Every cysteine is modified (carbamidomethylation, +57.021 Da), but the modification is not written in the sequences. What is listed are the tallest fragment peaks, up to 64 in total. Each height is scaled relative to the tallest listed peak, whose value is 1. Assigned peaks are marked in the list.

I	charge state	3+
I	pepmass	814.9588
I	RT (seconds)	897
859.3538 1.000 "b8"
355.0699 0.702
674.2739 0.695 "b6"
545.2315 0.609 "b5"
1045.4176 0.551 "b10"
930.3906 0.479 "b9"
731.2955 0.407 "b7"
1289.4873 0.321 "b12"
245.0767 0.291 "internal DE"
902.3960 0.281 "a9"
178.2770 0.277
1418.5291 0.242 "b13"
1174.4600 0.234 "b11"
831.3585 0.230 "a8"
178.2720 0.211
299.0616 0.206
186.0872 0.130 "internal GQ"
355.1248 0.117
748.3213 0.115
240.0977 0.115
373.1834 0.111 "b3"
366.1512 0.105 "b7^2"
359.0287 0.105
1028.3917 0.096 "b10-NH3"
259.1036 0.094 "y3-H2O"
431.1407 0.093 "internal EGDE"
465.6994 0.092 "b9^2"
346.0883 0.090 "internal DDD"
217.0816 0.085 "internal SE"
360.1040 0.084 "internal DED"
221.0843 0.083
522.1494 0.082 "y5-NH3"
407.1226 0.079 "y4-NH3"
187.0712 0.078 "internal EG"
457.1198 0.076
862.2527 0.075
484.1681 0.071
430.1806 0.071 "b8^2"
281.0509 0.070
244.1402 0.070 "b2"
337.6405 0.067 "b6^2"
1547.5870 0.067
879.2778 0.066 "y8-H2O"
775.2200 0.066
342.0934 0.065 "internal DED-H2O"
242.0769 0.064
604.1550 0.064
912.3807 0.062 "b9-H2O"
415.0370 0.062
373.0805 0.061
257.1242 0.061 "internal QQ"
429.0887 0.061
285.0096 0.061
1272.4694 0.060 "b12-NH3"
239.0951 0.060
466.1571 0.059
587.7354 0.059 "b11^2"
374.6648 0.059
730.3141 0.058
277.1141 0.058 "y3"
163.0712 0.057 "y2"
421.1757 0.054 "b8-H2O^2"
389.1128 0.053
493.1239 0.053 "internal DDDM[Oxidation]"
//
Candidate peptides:
1) RSEGDEGQADEDEQQDDDM[Oxidation]NGS, probability 0.99
PTMs: oxidation on M19
Molecular formula: C89H135N29O50S
Theoretical neutral mass: 2441.8633 Da
Precursor mass error: -3.6 ppm
Share of listed intensity explained: 71%
Bonds covered: 13 of 21
Protein: DNA replication licensing factor MCM6 (MCM6, P53091)
Location: 205-226
Precursor neutral mass: 2441.855 Da
Specificity: one end was not made by the enzyme
Residues whose order the peaks leave open: R1-S2, G4-D5, Q14-M19, G21-S22

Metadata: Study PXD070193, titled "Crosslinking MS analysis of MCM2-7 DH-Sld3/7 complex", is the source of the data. Taxonomy: Saccharomyces cerevisiae. Proteins were proteolysed with trypsin. Mass spectrometer: Orbitrap Fusion Lumos.